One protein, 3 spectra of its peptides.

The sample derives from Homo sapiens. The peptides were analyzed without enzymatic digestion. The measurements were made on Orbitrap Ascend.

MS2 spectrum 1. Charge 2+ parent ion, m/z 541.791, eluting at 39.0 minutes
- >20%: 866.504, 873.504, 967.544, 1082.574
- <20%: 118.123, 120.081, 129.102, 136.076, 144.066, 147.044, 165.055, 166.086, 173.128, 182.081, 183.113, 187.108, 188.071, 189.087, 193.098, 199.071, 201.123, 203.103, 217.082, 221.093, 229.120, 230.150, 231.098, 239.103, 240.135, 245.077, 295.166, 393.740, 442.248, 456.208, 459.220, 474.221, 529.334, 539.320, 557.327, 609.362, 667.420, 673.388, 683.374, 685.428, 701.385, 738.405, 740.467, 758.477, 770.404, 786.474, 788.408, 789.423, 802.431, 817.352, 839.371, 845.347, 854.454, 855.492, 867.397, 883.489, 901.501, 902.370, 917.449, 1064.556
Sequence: DTKEKVSIY (99%)
Peak annotations:
136.076	imm(Y)
182.081	y1
189.087	a2
199.071	b2-H2O
217.082	b2
295.166	y2
442.248	b8-H2O++
456.208	b4-H2O
474.221	b4
609.362	y5
673.388	a6
683.374	b6-H2O
701.385	b6
738.405	y6
770.404	b7-H2O
866.504	y7
873.504	a8
883.489	b8-H2O
901.501	b8
967.544	y8
1082.574	parent

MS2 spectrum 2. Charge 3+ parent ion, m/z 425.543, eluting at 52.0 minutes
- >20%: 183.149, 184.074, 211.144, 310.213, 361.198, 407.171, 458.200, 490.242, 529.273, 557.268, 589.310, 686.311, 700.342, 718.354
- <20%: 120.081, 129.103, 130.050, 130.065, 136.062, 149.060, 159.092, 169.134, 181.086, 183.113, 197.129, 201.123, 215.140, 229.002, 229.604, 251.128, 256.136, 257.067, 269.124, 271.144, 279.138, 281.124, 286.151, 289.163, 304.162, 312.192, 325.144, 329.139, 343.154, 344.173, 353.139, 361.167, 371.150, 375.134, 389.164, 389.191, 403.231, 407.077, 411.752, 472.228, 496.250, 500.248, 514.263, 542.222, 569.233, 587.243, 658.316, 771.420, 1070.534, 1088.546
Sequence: GERDVEVERW (99%)
Peak annotations:
159.092	imm(W)
229.604	b4++
279.138	b5++
286.151	y4-H2O++
344.173	y2-NH3
361.198	y2
458.200	b4
472.228	y3-H2O
490.242	y3
500.248	internal ERDV
514.263	internal EVER
529.273	a5
557.268	b5
589.310	y4
658.316	a6
686.311	b6
700.342	y5-H2O
718.354	y5
1070.534	b9
1088.546	y8

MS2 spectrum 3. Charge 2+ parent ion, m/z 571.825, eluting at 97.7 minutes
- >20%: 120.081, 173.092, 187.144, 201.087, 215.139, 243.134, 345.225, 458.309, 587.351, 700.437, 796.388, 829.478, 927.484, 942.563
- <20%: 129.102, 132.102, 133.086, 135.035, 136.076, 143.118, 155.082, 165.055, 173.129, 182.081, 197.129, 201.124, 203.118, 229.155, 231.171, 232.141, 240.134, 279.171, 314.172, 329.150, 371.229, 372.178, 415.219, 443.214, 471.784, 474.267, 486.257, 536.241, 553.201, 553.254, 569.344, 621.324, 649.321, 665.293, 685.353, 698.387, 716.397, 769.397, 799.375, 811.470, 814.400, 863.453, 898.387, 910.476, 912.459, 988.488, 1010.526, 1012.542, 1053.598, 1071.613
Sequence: AELELELGRI (99%)
Peak annotations:
132.102	y1
173.092	a2
201.087	b2
215.139	internal EL-CO
243.134	internal EL
314.172	b3
345.225	y3
372.178	internal ELE
415.219	a4
443.214	b4
458.309	y4
471.784	y8++
569.344	y5-H2O
587.351	y5
700.437	y6
811.470	y7-H2O
829.478	y7
942.563	y8
1053.598	y9-H2O
1071.613	y9

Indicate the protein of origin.
Plectin (PLEC, Q15149).